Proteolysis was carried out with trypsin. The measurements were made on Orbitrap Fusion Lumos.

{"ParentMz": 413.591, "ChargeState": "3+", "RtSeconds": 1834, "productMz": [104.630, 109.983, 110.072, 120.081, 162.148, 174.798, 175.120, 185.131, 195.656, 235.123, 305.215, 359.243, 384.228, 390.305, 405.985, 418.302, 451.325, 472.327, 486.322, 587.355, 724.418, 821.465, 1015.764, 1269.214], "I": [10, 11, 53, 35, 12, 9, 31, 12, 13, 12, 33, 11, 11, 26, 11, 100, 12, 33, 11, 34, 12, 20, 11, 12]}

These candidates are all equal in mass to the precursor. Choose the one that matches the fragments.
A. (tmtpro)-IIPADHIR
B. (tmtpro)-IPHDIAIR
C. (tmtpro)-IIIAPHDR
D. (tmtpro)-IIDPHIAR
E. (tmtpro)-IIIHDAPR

Answer: B

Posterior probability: 0.99
Labelled peaks: imm. H at 110.072, y1+ at 175.120, IA internal at 185.131, whole tag at 305.215, y3+ at 359.243, b4++ at 384.228, a1+ at 390.305, b1+ at 418.302, y4+ at 472.327, y5+ at 587.355, y6+ at 724.418, y7+ at 821.465